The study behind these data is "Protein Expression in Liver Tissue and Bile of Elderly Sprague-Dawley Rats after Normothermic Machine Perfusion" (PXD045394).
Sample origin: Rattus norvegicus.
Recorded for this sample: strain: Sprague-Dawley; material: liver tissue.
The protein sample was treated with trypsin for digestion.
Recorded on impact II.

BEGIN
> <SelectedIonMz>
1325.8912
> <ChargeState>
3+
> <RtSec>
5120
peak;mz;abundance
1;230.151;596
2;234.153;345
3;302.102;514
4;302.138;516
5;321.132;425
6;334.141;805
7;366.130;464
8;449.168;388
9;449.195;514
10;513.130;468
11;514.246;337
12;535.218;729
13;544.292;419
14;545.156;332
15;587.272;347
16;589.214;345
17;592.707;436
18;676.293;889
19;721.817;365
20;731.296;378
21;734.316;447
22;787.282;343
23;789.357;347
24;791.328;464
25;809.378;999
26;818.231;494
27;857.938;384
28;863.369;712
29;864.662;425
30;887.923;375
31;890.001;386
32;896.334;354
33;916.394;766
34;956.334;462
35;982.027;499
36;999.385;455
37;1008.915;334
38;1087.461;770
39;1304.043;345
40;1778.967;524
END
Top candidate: [+42.0106]-SGFDNLNSGFYQTSYSIDEQSQQSYDYGGSGGPYSK [low, 60%]
Matched peaks: y9 (809.38); y11 (1087.46); b3 (334.14); b4 (449.17); b6 (676.29); b9-H2O (916.39); SYD internal (366.13)